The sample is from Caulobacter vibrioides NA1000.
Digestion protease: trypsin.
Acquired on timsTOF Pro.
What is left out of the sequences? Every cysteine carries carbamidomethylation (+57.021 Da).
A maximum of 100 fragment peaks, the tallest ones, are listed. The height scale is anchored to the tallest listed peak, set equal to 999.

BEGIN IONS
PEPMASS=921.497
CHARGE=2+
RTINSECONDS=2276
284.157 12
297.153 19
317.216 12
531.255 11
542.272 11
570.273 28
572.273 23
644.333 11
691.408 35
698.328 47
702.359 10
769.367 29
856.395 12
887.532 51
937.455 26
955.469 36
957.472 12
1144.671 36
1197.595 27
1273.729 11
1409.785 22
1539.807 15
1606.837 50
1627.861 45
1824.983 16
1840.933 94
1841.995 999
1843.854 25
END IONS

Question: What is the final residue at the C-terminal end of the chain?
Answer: Lysine, i.e. K.

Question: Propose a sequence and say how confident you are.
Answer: TLSMHQASVPVFVQGLK (99%)

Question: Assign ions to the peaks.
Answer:
1841.995	precursor
887.532	y8
698.328	b6
1627.861	y15
1144.671	y11
955.469	b9
691.408	y6
769.367	b7
570.273	b5
937.455	b9-18
1409.785	y13
317.216	y3
856.395	b8
284.157	b3-18
542.272	a5

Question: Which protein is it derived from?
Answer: DUF1993 domain-containing protein (CCNA_03769, A0A0H3CD32), residues 2 to 18.

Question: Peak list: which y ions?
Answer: y3, y6, y8, y11, y13 and y15.

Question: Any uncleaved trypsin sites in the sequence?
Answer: None were missed.